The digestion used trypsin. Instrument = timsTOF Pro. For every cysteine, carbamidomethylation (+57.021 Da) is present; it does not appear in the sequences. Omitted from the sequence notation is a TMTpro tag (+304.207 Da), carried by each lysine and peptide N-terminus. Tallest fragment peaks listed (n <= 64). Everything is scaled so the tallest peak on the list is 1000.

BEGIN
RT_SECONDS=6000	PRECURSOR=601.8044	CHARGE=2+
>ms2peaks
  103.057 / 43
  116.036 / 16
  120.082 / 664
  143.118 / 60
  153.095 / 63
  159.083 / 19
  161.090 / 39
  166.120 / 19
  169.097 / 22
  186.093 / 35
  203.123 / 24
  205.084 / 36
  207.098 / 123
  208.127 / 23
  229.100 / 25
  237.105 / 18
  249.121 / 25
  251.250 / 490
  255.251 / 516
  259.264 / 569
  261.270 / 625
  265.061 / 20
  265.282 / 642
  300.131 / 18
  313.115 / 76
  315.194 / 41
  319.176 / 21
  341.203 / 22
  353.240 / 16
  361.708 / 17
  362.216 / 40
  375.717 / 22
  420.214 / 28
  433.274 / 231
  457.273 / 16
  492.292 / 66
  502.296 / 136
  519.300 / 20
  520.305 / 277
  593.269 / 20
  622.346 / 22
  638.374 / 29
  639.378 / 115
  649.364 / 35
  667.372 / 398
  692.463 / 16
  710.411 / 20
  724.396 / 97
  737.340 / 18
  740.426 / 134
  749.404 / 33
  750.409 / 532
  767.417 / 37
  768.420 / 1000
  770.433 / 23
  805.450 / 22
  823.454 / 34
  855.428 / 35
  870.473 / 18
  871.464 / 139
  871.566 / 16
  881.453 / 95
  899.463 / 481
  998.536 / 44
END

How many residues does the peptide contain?
Number of residues: 8.

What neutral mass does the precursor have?
It comes to 1201.594 Da, via (m/z − 1.00728) × 2.

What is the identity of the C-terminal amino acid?
Residue: aspartate (D).

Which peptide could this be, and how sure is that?
#1 QSFTMVAD, 98%

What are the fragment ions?
116.04  y1-H2O+
120.08  imm F
205.08  y2+
433.27  b1+
502.30  b2-H2O+
520.31  b2+
639.38  a3+
649.36  b3-H2O+
667.37  b3+
740.43  a4+
750.41  b4-H2O+
768.42  b4+
871.46  a5+
881.45  b5-H2O+
899.46  b5+
998.54  b6+

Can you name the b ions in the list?
b1, b2, b3, b4, b5 and b6.

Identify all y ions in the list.
y2.